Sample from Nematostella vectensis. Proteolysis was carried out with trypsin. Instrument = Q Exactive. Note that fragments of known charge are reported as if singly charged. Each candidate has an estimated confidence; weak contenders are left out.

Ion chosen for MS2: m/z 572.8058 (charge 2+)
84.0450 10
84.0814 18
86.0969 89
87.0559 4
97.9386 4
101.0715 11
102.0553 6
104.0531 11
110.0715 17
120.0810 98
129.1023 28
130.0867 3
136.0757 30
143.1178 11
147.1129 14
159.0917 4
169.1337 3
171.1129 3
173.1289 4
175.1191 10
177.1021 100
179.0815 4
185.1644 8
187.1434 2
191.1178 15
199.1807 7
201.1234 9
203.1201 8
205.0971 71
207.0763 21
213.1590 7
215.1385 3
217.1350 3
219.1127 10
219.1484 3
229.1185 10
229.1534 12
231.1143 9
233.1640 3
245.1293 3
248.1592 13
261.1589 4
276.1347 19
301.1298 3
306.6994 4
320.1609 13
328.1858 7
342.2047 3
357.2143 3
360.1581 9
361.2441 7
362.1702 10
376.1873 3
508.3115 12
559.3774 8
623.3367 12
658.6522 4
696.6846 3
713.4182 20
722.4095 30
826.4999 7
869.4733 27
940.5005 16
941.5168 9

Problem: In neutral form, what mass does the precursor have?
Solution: 1143.597 Da, found by subtracting 1.00728 from the m/z and multiplying the difference by 2.

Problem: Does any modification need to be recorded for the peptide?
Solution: None to report.

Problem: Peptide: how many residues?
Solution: Residue count: 10.

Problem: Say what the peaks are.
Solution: 84.08 immonium K-NH3; 86.10 immonium L/I; 120.08 immonium F; 129.10 y1-H2O; 130.09 y1-NH3; 147.11 y1; 177.10 a2; 187.14 internal-LT-CO; 191.12 internal-FA-CO; 205.10 b2; 215.14 internal-LT; 219.11 internal-FA; 233.16 internal-FL-CO; 248.16 y2; 261.16 internal-FL; 276.13 b3; 361.24 y3; 362.17 internal-FVD; 376.19 internal-DFL; 508.31 y4; 623.34 y5; 722.41 y6; 869.47 y7; 940.50 y8

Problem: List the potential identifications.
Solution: GFAFVDFLTK
Confidence: 99%

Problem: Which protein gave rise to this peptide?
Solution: RRM domain-containing protein (NEMVEDRAFT_v1g86616, A7RLV0), residues 804 to 813.

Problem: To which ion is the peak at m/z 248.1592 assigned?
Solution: The annotation at m/z 248.1592 is y2, which stands for the last 2 residues (TK), charge 1+.

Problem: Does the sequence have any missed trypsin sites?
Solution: Count: 0.